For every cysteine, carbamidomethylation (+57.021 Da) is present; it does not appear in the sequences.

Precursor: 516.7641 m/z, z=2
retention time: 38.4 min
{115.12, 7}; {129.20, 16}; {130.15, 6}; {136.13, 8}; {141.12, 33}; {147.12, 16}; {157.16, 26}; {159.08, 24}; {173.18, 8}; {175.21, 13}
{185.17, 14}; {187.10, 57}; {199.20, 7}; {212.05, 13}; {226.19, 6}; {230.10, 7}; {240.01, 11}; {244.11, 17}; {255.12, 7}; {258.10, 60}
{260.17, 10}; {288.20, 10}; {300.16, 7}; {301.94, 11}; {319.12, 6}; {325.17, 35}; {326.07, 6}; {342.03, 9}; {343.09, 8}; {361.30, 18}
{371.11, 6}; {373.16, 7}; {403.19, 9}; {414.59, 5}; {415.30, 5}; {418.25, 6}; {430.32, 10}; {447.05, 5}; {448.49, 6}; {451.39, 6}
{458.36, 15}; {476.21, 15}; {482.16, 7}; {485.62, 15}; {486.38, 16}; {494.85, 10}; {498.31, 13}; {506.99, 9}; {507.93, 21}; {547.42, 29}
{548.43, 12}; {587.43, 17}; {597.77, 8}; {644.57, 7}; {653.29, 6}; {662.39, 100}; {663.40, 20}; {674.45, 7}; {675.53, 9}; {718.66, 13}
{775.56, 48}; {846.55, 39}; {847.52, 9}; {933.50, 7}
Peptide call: ADALDADTLK
Match probability: 99%
Modified residues: none
Molecular formula: C43H73N11O18
Calculated mass: 1031.5135 Da
Taxon: Methylorubrum extorquens
Observed mass: 1031.514 Da
Assignments:
y1-H2O+	129.20
y1+	147.12
a2+	159.08
b2+	187.10
a3+	230.10
b3-H2O+	240.01
b3+	258.10
y2+	260.17
y3+	361.30
b4+	371.11
y4-H2O+ or a5+	458.36
y4+	476.21
b5+	486.38
prec-H2O++	507.93
y5+	547.42
y5+ M+1	548.43
y6+	662.39
y6+ M+1	663.40
y7+	775.56
y8+	846.55
y8+ M+1	847.52

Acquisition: Species of origin: Methylorubrum extorquens PA1. The sample: strain: PA1; material: bacterial cells. The protease here was trypsin. Instrument: Orbitrap Fusion (fragmentation by HCD). The fragment scans are low resolution (about ±0.5 m/z).